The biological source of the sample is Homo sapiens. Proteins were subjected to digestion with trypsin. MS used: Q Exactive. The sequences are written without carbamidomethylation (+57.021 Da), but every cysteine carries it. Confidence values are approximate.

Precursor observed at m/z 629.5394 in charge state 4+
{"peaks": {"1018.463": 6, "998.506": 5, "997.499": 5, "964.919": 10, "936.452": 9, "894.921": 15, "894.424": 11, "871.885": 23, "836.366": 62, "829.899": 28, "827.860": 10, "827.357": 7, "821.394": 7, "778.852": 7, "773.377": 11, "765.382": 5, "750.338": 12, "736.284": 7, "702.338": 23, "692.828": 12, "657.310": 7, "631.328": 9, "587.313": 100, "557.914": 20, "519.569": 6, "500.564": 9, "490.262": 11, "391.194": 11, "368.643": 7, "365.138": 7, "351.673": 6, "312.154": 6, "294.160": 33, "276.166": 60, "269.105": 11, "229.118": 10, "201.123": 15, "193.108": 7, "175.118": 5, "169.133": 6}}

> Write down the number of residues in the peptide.
Peptide length = 24 residues.

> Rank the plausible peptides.
  HMNHSEPRPGLGADGDAADPVDTR (prob. 0.99)

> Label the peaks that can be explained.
[(175.118, "y1"), (269.105, "b2"), (276.166, "y2"), (294.160, "y5(2+)"), (312.154, "internal DPV"), (351.673, "y6(2+)"), (365.138, "b3-H2O"), (368.643, "b6(2+)"), (391.194, "y3"), (490.262, "y4"), (500.564, "b14(3+)"), (519.569, "b15(3+)"), (557.914, "b16(3+)"), (587.313, "y5"), (657.310, "b12(2+)"), (692.828, "b13(2+)"), (702.338, "y6"), (736.284, "b6"), (750.338, "b14(2+)"), (773.377, "y7"), (778.852, "b15(2+)"), (827.357, "b16-H2O(2+)"), (827.860, "b16-NH3(2+)"), (836.366, "b16(2+)"), (871.885, "b17(2+)"), (964.919, "b19(2+)")]

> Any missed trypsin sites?
No.